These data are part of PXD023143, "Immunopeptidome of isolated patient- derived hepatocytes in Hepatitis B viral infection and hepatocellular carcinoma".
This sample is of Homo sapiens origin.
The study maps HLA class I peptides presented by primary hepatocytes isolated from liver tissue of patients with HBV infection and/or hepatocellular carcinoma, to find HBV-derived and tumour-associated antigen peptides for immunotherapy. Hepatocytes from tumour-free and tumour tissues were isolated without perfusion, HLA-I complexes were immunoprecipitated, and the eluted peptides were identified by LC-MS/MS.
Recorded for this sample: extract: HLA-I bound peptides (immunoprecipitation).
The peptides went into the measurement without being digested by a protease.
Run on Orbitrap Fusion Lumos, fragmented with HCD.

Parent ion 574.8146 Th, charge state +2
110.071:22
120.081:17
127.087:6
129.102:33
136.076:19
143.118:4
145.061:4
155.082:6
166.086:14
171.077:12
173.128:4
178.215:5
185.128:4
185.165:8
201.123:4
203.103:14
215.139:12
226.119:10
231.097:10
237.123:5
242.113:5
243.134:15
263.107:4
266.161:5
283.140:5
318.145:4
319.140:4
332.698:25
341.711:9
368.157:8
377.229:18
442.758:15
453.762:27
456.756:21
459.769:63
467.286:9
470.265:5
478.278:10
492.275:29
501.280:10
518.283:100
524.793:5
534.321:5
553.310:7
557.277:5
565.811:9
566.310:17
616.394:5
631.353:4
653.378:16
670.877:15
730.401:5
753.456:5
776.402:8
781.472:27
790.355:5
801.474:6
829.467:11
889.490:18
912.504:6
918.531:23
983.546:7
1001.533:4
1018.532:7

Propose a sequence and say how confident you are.
TEHKRFLAF
Match probability: 99%

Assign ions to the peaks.
166.09: y1+
237.12: y2+
653.38: y5+
781.47: y6+
918.53: y7+
459.77: y7++
231.10: b2+
368.16: b3+
912.50: b7+
456.76: b7++
983.55: b8+
492.28: b8++
203.10: a2+
565.81: parent-H2O++
110.07: imm. H
120.08: imm. F

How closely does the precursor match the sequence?
The error is +0.7 ppm, given a calculated m/z of 574.8142.

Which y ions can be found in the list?
y1, y2, y5, y6 and y7.

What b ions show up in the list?
b2, b3, b7 and b8.

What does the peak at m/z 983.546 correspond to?
The ion at m/z 983.546 is b8+, corresponding to the first 8 residues (TEHKRFLA), charge 1+.